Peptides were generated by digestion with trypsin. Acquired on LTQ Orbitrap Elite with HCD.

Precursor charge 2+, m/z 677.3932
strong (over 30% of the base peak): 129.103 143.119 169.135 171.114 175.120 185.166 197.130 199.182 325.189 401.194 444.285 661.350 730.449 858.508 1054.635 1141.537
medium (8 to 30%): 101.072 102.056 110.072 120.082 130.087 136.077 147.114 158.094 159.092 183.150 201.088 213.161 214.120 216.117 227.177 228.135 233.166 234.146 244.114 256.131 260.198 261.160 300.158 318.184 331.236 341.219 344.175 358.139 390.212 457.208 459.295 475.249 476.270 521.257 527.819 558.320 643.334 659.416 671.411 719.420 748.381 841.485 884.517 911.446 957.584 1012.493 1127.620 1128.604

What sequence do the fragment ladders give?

The precursor's neutral mass is 1352.772 Da, given m/z 677.3932 and charge 2+.

y series read C-terminus first; origin at water plus a proton (19.018):
y1 147.114: +128.096 = K
y2 260.198: +113.084 = L/I
y3 331.236: +71.038 = A
y4 459.295: +128.059 = Q
y6 659.416: +200.121 = tentatively L/I + S, or T + V, order unknown
y7 730.449: +71.033 = A
y8 858.508: +128.059 = Q
y9 957.584: +99.076 = V
y10 1054.635: +97.051 = P
MH+ minus the last y ion: 299.14 = tentatively L/I + W, order unknown

The b ladder begins at 1.007 (a proton) and is read from the N-terminus:
b2 171.114: +170.107 = tentatively A + V, or G + L/I, order unknown
b3 300.158: +129.044 = E

Sequence with mass gaps: <gap 170.107>EPVQA<gap 200.121>QALK. L stands for leucine or isoleucine, which have the same mass.

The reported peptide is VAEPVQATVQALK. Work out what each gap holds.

VA weighs 170.106, for the gap of 170.107.
TV weighs 200.116, for the gap of 200.121.
The peptide's calculated mass is 1352.766 Da.

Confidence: firm, 99%
What each peak is:
imm Q	101.07
imm E	102.06
y1-H2O+	129.10
y1-NH3+	130.09
a2+	143.12
y1+	147.11
b2+	171.11
y2+	260.20
b3+	300.16
internal-PVQ	325.19
y3+	331.24
y4+	459.30
y10++	527.82
y6+	659.42
y7+	730.45
y8-NH3+	841.49
y8+	858.51
y9+	957.58
y10+	1054.64
Probably co-isolated: VIETYNLMSQR, charge 2, m/z 677.35; its peaks: y1+ 175.12, b2+ 213.16, y3+ 390.21, y4+ 521.26, y6+ 748.38, y7+ 911.45, y8+ 1012.49, y9+ 1141.54